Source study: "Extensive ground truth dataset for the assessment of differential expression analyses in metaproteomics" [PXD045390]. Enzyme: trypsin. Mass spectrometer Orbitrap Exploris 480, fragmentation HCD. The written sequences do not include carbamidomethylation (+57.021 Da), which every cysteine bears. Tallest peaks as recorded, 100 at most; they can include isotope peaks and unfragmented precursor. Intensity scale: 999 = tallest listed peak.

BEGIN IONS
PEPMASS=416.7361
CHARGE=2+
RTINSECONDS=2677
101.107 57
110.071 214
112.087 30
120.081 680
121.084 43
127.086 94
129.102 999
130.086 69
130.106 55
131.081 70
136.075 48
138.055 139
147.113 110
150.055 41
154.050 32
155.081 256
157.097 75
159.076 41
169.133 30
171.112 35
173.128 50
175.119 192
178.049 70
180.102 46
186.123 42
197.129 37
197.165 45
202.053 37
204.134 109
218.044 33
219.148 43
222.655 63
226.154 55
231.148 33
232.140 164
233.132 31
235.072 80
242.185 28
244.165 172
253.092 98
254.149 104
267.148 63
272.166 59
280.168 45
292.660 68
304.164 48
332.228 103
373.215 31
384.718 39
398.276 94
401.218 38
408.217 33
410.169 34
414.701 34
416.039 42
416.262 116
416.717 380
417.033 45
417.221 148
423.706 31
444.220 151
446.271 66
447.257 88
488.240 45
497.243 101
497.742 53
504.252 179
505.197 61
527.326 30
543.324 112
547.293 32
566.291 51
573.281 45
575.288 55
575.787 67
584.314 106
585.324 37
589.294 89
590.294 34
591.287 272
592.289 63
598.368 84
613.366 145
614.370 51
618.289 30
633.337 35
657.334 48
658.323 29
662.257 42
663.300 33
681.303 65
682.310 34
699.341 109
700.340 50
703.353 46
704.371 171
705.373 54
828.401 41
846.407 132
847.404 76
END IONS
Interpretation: KLFPDGR - confident
Modifications: none | Chemical formula: C38H61N11O10 | Theoretical neutral mass: 831.4603 Da | Precursor mass error: -3.2 ppm | Order taken from the database: P4-D5
Fragment matches: 175.12 y1, 232.14 y2, 444.22 y4, 591.29 y5, 704.37 y6, 242.19 b2, 573.28 y5-H2O, 292.66 b5-NH3^2+, 101.11 a1, 112.09 immonium R-NH3, 120.08 immonium F, 121.08 immonium F isotope, 592.29 y5 isotope, 705.37 y6 isotope